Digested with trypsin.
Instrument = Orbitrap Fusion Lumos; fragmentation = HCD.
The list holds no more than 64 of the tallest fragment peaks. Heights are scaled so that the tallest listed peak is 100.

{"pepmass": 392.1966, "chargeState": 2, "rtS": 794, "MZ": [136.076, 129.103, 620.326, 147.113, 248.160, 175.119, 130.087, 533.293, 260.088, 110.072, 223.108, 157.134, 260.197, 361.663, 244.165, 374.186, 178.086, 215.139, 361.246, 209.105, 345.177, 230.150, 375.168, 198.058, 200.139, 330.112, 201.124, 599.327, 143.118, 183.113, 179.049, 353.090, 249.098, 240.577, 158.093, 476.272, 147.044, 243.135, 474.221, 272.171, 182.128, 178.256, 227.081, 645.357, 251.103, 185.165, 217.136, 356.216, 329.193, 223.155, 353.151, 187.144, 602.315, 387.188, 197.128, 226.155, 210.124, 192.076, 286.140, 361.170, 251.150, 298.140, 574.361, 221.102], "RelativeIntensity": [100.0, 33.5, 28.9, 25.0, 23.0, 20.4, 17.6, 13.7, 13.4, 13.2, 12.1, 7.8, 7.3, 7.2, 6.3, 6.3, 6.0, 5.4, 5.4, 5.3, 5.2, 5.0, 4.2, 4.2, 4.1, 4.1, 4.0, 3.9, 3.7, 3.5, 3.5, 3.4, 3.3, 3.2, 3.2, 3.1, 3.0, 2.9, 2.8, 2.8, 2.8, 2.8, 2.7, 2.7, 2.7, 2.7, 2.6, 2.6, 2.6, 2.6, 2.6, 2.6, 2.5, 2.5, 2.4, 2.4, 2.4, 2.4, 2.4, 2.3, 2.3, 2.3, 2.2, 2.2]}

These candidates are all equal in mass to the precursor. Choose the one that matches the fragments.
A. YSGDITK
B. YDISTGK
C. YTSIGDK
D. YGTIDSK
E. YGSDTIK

A
Matched b and y ion counts: 7 for A, 2 for B, 2 for C, 2 for D and 5 for E.

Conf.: very strong
Ions assigned: 147.113 (y1) | 248.160 (y2) | 361.246 (y3) | 476.272 (y4) | 533.293 (y5) | 620.326 (y6) | 251.103 (b2) | 129.103 (y1-H2O) | 130.087 (y1-NH3) | 230.150 (y2-H2O) | 602.315 (y6-H2O) | 223.108 (a2) | 187.144 (internal IT-CO) | 197.128 (internal IT-H2O) | 215.139 (internal IT) | 260.088 (internal SGD) | 286.140 (internal GDI) | 387.188 (internal GDIT) | 136.076 (immonium Y)